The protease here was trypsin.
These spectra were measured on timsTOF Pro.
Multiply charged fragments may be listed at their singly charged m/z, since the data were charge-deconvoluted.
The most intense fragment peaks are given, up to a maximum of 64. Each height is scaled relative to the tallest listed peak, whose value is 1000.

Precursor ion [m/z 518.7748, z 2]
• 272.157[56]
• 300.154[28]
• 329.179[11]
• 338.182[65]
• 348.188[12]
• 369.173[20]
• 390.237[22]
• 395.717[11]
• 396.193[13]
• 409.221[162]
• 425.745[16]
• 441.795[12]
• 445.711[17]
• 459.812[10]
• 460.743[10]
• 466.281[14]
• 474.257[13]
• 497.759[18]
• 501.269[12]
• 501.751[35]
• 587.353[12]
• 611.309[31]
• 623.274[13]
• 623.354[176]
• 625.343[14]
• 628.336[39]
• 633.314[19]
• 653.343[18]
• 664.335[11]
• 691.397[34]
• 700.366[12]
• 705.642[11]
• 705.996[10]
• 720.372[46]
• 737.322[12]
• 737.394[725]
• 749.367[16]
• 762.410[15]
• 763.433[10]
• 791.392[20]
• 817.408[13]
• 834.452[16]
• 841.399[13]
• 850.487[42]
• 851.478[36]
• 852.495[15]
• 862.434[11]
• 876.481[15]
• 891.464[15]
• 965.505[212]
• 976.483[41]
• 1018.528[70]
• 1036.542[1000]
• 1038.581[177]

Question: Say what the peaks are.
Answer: a3 (272.16), b3 (300.15), y2 (338.18), b4-H2O (396.19), y3 (409.22), y6++ (425.75), y7-H2O++ (474.26), b5-NH3 (611.31), y4 (623.35), b5 (628.34), y5-NH3 (720.37), y5 (737.39), y6 (850.49), b7 (862.43), y7 (965.51), precursor (1036.54)

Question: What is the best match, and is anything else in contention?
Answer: ADINK[+86.0368]AYR, 90%

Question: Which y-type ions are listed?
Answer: y2, y3, y4, y5, y6 and y7.

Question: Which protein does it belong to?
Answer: Lysosome-associated membrane glycoprotein 1 (Lamp1, P11438), residues 141 to 148.

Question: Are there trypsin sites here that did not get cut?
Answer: No site was missed.

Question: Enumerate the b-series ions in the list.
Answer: b3, b5 and b7.